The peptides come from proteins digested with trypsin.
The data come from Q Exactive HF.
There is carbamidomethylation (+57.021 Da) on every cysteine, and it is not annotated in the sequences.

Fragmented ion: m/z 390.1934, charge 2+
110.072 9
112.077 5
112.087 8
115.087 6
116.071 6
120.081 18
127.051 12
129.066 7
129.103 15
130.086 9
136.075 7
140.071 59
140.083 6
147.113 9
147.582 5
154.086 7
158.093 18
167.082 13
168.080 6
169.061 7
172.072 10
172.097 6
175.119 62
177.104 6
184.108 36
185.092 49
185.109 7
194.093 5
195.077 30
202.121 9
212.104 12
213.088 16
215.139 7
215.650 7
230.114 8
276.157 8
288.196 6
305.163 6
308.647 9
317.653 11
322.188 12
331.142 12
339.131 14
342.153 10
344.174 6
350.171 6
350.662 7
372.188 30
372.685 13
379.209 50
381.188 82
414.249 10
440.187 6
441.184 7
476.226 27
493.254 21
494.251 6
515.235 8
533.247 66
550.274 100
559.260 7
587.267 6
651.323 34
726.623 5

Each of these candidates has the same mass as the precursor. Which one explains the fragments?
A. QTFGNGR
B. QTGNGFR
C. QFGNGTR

Result: B, QTGNGFR. Matching b and y ions: 4 for A, 7 for B and 2 for C.

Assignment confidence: 99%
Fragment assignments: 112.087 (imm. R-17), 120.081 (imm. F), 158.093 (y1-17), 172.072 (int. GN), 175.119 (y1), 202.121 (a2), 212.104 (b2-18), 213.088 (b2-17), 230.114 (b2), 305.163 (y2-17), 317.653 (y6-17(2+)), 322.188 (y2), 379.209 (y3), 381.188 (p-18(2+)), 440.187 (b5-18), 476.226 (y4-17), 493.254 (y4), 533.247 (y5-17), 550.274 (y5), 651.323 (y6)